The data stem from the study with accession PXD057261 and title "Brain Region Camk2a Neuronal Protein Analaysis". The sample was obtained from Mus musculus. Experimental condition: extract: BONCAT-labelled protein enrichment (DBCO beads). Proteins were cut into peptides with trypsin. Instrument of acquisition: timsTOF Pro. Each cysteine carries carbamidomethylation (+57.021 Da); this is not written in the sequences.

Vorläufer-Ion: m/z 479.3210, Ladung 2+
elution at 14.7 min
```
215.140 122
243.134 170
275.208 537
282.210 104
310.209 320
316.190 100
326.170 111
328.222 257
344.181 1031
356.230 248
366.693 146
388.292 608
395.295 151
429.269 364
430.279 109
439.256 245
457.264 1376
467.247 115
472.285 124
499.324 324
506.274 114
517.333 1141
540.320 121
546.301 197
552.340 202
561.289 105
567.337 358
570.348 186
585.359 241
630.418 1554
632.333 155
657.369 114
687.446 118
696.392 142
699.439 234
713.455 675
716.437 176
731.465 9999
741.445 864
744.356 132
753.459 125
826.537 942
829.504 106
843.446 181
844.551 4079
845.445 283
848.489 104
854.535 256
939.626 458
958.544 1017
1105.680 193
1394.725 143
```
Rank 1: ILTIEIKK
Estimated confidence: near certain, 99%
PTMs: none; Formula: C45H84N10O12; Calculated mass: 956.6270 Da; Precursor mass error: +0.4 ppm; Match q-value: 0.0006; Protein: DnaJ homolog subfamily B member 4 (Dnajb4, Q9D832); Species: Mus musculus; Measured neutral mass: 956.627 Da; Residues the ladder does not order: none
Annotation: 275.21 y2 +KK; 388.29 y3 +I; 517.33 y4 +E; 630.42 y5 +I; 731.47 y6 +T; 844.55 y7 +L; 328.22 b3 +ILT; 570.35 b5 +IE; 499.32 y4-H2O; 713.46 y6-H2O; 826.54 y7-H2O; 310.21 b3-H2O; 552.34 b5-H2O; 215.14 int LT; 243.13 int IE; 326.17 int TIE-H2O; 344.18 int TIE; 457.26 int LTIE